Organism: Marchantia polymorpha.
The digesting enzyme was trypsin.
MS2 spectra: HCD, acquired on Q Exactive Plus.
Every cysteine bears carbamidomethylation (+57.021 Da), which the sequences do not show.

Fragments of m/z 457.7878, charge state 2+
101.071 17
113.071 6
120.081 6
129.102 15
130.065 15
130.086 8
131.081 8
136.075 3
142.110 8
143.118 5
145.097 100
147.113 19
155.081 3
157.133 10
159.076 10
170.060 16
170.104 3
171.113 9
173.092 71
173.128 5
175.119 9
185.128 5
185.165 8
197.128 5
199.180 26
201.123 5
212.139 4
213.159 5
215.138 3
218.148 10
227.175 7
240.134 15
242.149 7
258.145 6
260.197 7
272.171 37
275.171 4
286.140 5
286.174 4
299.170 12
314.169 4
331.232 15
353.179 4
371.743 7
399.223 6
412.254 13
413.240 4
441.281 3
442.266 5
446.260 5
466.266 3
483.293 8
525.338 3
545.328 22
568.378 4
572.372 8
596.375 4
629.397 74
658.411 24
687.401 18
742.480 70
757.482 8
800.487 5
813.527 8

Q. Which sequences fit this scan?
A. {"TALGLQLAK": "almost certain, 99%"}

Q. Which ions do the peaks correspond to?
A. 147.113 = y1+ | 218.148 = y2+ | 331.232 = y3+ | 572.372 = y5+ | 629.397 = y6+ | 742.480 = y7+ | 371.743 = y7++ | 813.527 = y8+ | 173.092 = b2+ | 286.174 = b3+ | 129.102 = y1-H2O+ | 130.086 = y1-NH3+ | 201.123 = y2-NH3+ | 441.281 = y4-H2O+ | 442.266 = y4-NH3+ | 155.081 = b2-H2O+ | 145.097 = a2+ | 143.118 = internal-LG-CO | 157.133 = internal-AL-CO | 171.113 = internal-LG | 185.128 = internal-AL | 242.149 = internal-LQ | 299.170 = internal-GLQ | 412.254 = internal-LGLQ | 101.071 = Q immonium
Likely co-fragmented peptide: GTVIVDALK (2+), giving 159.076 = b2+ | 258.145 = b3+ | 260.197 = y2+ | 446.260 = y4+ | 545.328 = y5+ | 658.411 = y6+ | 757.482 = y7+